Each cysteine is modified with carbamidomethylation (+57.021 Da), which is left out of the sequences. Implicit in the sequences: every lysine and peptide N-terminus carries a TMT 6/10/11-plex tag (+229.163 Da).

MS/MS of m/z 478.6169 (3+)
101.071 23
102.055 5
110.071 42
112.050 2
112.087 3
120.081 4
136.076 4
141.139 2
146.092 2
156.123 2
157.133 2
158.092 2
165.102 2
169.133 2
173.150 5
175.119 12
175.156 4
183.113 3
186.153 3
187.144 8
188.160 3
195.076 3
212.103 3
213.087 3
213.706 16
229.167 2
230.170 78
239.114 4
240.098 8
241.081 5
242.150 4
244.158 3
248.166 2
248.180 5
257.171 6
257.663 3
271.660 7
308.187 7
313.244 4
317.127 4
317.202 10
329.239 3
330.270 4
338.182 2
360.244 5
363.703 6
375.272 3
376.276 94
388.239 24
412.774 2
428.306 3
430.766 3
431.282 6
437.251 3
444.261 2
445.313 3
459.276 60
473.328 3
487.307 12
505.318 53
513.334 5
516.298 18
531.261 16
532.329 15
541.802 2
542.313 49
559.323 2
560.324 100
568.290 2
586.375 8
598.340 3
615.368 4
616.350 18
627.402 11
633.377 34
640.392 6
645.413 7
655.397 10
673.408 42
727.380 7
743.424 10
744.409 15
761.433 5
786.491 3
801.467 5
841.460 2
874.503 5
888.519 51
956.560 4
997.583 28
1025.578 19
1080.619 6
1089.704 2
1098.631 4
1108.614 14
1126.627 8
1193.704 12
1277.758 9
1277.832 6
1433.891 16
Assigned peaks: 376.28 [y1] | 505.32 [y2] | 633.38 [y3] | 761.43 [y4] | 559.32 [y8(2+)] | 317.20 [b1] | 388.24 [b2] | 459.28 [b3] | 560.32 [b4] | 673.41 [b5] | 801.47 [b6] | 487.31 [y2-18] | 244.16 [y2-18(2+)] | 615.37 [y3-18] | 616.35 [y3-17] | 308.19 [y3-18(2+)] | 743.42 [y4-18] | 744.41 [y4-17] | 542.31 [b4-18] | 655.40 [b5-18] | 360.24 [a2] | 431.28 [a3] | 532.33 [a4] | 645.41 [a5] | 242.15 [int. LQ] | 101.07 [Q immonium] | 102.06 [E immonium] | 230.17 [whole tag]
Possible peptides:
1. SAATLQQEK (99%)
Elemental formula: C56[13C]8H110N14[15N]2O20; Monoisotopic mass: 1432.8291 Da; Matched intensity: 59%; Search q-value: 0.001; From protein: Fibulin-1 (FBLN1, P23142); Precursor neutral mass: 1432.829 Da; Residues the ladder does not order: none

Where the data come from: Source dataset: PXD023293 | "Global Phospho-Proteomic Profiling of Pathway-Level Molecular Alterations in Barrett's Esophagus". The analysed material came from Homo sapiens. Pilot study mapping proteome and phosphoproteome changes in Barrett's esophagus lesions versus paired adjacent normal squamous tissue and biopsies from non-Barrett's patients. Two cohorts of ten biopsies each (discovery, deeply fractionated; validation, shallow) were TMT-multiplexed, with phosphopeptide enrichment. Sample conditions: material: esophageal biopsy; multiplexed: Barrett's esophagus, paired adjacent normal and non-Barrett's control biopsies. For digestion, trypsin was used. The spectra were recorded on Q Exactive HF-X. Fragment peaks have been charge-reduced to 1+ wherever their charge could be determined.